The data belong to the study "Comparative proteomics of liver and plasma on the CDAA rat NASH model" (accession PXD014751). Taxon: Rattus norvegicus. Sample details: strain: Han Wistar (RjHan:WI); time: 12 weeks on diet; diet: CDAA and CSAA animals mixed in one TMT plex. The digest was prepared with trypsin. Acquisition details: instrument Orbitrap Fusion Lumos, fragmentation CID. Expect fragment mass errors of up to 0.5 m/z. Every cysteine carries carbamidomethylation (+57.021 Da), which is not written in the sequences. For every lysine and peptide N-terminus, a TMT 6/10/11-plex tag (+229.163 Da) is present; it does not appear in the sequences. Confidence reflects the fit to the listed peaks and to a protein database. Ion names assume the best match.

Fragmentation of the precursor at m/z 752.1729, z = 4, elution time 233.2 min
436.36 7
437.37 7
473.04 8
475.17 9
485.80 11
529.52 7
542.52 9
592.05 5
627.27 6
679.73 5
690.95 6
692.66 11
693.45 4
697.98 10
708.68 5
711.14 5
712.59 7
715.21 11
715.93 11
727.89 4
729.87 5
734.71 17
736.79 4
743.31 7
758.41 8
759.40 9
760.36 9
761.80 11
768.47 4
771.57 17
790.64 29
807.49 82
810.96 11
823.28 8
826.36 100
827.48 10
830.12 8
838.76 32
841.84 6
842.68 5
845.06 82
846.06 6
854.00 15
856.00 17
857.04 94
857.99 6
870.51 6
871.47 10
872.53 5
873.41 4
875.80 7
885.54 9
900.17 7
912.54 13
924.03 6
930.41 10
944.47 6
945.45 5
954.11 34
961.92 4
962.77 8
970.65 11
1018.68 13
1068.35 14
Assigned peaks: y_4 = 475.17; y_13++ = 856.00; y_14++ = 912.54; y_16++ = 1018.68; y_17++ = 1068.35; b_4 = 627.27; b_5 = 758.41; b_6 = 871.47; b_7 = 970.65; b_14++ = 870.51; b_18+++ = 810.96; b_21+++ = 930.41; b_22+++ = 954.11; b_6 isotope = 872.53
Putative peptide: LLGNMIVIVLGHHLGKEFTPCAQ (confidence 0.99)
Chemical formula: C131[13C]8H227N33[15N]2O34S2
Precursor error: -4.5 ppm
Cleavages seen: 11 of 22
Observed mass: 3004.662 Da
Termini: one end was not made by the enzyme
Residues the ladder does not order: L1-N4, I8-V9, G11-L14, G15-F18, P20-C21